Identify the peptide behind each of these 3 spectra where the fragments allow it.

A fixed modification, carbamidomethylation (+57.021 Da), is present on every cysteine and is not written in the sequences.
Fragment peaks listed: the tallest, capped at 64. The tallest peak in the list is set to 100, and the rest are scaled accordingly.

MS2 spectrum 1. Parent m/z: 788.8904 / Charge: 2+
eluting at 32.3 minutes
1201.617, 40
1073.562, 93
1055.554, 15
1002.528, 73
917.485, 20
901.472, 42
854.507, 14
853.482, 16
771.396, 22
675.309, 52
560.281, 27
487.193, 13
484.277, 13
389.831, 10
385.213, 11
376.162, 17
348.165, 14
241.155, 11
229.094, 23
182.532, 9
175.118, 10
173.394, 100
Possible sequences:
1. GGNFQATIIDQAEGR (confidence 99%)
Formula: C66H105N21O24
Share of listed intensity explained: 65%
Backbone bonds with an ion: 8 of 14
Protein: Heme-binding protein A (hbpA, A0A0D8FTQ9)
Protein positions: 408-422
Peptide ends: one end was not made by the enzyme
Order not shown by the fragments: G1-N3, Q11-G14
Fragment assignments: 175.118 = y1 | 229.094 = b3 | 348.165 = a4 | 376.162 = b4 | 487.193 = b5-17 | 560.281 = y5 | 675.309 = y6 | 901.472 = y8 | 1002.528 = y9 | 1055.554 = y10-18 | 1073.562 = y10 | 1201.617 = y11

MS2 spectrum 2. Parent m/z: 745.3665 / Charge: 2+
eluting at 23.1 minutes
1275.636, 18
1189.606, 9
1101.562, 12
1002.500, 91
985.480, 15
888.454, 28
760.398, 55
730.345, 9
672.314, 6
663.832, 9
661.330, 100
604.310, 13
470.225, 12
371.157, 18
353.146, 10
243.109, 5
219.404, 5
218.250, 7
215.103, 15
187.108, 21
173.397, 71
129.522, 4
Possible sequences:
1. DVSSVNQVGSDQVR (confidence 99%)
Formula: C59H100N20O25
Share of listed intensity explained: 77%
Backbone bonds with an ion: 7 of 13
Protein: Heme-binding protein A (hbpA, A0A0D8FTQ9)
Protein positions: 147-160
Peptide ends: one end was not made by the enzyme
Order not shown by the fragments: D1-V2, S10-R14
Fragment assignments: 187.108 = a2 | 215.103 = b2 | 243.109 = int NQ | 371.157 = b4-18 | 470.225 = b5-18 | 604.310 = y5 | 661.330 = y6 | 730.345 = b7 | 760.398 = y7 | 888.454 = y8 | 985.480 = y9-17 | 1002.500 = y9 | 1101.562 = y10 | 1275.636 = y12

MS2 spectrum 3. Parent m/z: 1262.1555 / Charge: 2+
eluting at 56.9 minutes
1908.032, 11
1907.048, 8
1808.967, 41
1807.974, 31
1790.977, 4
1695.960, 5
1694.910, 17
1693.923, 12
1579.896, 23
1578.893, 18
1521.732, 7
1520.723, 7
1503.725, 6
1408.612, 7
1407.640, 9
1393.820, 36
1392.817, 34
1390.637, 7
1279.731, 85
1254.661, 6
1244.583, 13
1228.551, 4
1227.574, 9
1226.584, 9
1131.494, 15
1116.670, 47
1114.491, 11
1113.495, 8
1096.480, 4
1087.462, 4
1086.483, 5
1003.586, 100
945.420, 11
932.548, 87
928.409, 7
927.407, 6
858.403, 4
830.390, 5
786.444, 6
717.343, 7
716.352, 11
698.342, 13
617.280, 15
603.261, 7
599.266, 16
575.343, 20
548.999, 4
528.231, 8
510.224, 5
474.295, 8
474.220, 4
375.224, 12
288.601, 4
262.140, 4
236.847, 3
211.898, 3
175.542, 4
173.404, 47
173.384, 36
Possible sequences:
1. Q(+0.98)ITSDAVNDWLYIAPFITVIDK (confidence 40%)
Fragment assignments: 262.140 = y2 | 375.224 = y3 | 474.295 = y4 | 528.231 = b5-18 | 575.343 = y5 | 599.266 = b6-18 | 617.280 = b6 | 698.342 = b7-18 | 716.352 = b7 | 830.390 = b8 | 927.407 = b9-18 | 928.409 = b9-18 iso1 | 932.548 = y8 | 945.420 = b9 | 1003.586 = y9 | 1113.495 = b10-18 | 1114.491 = b10-18 iso1 | 1116.670 = y10 | 1131.494 = b10 | 1226.584 = b11-18 | 1244.583 = b11 | 1279.731 = y11 | 1390.637 = b12-17 | 1392.817 = y12 | 1393.820 = y12 iso1 | 1407.640 = b12 | 1503.725 = b13-17 | 1520.723 = b13 | 1521.732 = b13 iso1 | 1578.893 = y13 | 1579.896 = y13 iso1 | 1693.923 = y14 | 1807.974 = y15 | 1808.967 = y15 iso1 | 1907.048 = y16

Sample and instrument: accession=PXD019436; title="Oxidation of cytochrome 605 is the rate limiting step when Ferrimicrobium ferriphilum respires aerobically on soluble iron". The sample comes from Ferrimicrobium acidiphilum DSM 19497. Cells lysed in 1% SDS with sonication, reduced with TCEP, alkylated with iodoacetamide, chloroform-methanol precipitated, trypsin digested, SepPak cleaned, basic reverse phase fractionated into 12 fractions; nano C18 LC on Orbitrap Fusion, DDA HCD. Protease for the digest: trypsin. MS/MS on Orbitrap Fusion, fragmentation by HCD.